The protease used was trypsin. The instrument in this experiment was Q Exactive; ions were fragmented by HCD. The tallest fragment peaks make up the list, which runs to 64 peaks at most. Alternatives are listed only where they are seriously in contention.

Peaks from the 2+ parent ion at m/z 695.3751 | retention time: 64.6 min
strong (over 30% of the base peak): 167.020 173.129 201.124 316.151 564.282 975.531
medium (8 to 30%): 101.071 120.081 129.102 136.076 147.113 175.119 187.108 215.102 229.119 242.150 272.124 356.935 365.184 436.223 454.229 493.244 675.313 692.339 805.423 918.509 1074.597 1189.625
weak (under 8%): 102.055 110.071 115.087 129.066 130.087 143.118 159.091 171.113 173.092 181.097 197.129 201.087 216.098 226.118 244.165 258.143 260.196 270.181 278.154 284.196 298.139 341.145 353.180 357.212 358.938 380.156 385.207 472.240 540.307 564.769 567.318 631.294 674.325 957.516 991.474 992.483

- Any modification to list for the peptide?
  No reportable modification.

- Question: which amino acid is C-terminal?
  That is lysine (K).

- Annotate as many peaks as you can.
  147.113 y1 +K; 278.154 y2 +M; 365.184 y3 +S; 436.223 y4 +A; 493.244 y5 +G; 564.282 y6 +A; 692.339 y7 +Q; 805.423 y8 +L; 918.509 y9 +L; 975.531 y10 +G; 1074.597 y11 +V; 1189.625 y12 +D; 201.124 b2 +SL; 316.151 b3 +D; 472.240 b5 +VG; 129.102 y1-H2O; 130.087 y1-NH3; 674.325 y7-H2O; 675.313 y7-NH3; 957.516 y10-H2O; 298.139 b3-H2O; 454.229 b5-H2O; 567.318 b6-H2O; 173.129 a2; 129.066 internal-AG; 143.118 internal-GL-CO; 171.113 internal-GL; 187.108 internal-DV-CO; 215.102 internal-DV; 216.098 internal-GAS; 229.119 internal-LD; 242.150 internal-LQ; 270.181 internal-VGL; 272.124 internal-DVG; 284.196 internal-GLL; 385.207 internal-LDVG; 101.071 Imm-Q

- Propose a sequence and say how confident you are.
  SLDVGLLQAGASMK (prob. 0.99)

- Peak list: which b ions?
  b2, b3 and b5.